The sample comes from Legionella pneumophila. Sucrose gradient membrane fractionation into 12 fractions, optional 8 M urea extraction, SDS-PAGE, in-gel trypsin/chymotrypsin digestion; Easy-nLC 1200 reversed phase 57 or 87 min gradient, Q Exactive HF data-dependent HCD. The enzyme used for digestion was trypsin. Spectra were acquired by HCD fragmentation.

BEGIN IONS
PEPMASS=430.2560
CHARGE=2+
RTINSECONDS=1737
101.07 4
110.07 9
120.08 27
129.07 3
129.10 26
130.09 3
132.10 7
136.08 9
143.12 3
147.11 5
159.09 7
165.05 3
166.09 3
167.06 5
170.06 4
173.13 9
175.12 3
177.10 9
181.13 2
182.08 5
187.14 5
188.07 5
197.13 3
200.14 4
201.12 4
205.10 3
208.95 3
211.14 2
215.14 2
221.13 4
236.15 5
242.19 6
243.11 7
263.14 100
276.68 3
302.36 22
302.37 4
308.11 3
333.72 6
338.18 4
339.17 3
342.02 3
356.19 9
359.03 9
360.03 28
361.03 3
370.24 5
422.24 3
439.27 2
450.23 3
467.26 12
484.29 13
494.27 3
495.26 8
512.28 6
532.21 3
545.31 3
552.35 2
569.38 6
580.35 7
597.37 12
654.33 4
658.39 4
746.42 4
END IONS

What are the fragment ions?
166.09 (y1 +F) | 263.14 (y2 +P) | 746.42 (y6) | 242.19 (b2 +LK) | 370.24 (b3 +Q) | 484.29 (b4 +N) | 597.37 (b5 +L) | 467.26 (b4-NH3) | 580.35 (b5-NH3) | 569.38 (a5) | 356.19 (int QNL) | 101.07 (imm Q) | 120.08 (imm F)

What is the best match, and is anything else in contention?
{"LKQNLPF": 0.98}

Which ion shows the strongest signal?
What appears at m/z 263.14 is y2, namely the last 2 residues (PF), charge 1+.

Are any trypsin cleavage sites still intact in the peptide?
n = 1; after K2.